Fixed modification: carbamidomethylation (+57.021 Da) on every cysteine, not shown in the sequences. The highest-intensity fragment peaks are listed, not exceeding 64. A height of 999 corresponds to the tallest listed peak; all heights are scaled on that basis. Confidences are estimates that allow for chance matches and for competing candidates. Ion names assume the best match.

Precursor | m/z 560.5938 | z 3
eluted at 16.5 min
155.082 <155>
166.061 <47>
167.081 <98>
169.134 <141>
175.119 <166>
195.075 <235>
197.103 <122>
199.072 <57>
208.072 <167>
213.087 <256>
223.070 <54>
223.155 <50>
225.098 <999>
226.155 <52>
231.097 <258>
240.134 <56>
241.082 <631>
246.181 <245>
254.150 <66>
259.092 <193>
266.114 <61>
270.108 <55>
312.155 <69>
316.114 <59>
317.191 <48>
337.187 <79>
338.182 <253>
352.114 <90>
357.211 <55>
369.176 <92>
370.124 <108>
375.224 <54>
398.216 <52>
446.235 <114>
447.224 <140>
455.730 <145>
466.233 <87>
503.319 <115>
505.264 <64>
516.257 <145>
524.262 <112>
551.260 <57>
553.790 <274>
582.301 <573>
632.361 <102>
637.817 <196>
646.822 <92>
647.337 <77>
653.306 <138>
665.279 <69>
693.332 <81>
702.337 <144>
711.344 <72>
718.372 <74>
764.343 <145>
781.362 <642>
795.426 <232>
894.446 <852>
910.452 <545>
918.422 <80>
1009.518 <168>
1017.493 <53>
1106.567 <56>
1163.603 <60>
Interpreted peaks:
internal GP: 155.082
a2: 231.097
b2-H2O: 241.082
y2: 246.181
internal GPV: 254.150
b2: 259.092
internal PVD: 312.155
internal EEG: 316.114
y3-H2O: 357.211
internal GPVD: 369.176
b3-H2O: 370.124
y3: 375.224
y6(2+): 398.216
y7(2+): 455.730
y4: 503.319
y8(2+): 505.264
y9(2+): 553.790
y10(2+): 582.301
y5: 632.361
y11-H2O(2+): 637.817
y11(2+): 646.822
y12-H2O(2+): 702.337
y12(2+): 711.344
y6: 795.426
y7: 910.452
y8: 1009.518
y9: 1106.567
y10: 1163.603
Putative peptide: EEEEGPVDYEKEVK
Assignment confidence: confident, 99%
Modifications: none | Theoretical neutral mass: 1678.7574 Da | Precursor error: +1.3 ppm | Intensity explained: 45% | Bond coverage: 11 of 13 | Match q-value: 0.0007 | Observed mass: 1678.760 Da

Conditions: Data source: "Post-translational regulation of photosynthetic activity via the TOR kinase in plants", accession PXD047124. Biological source: Nicotiana benthamiana. Experimental condition: material: leaf; treatment: AZD-8055 (TOR inhibitor); dose: 10 µM. The peptides result from digestion with trypsin. The measurements used Q Exactive as the mass spectrometer and HCD for fragmentation.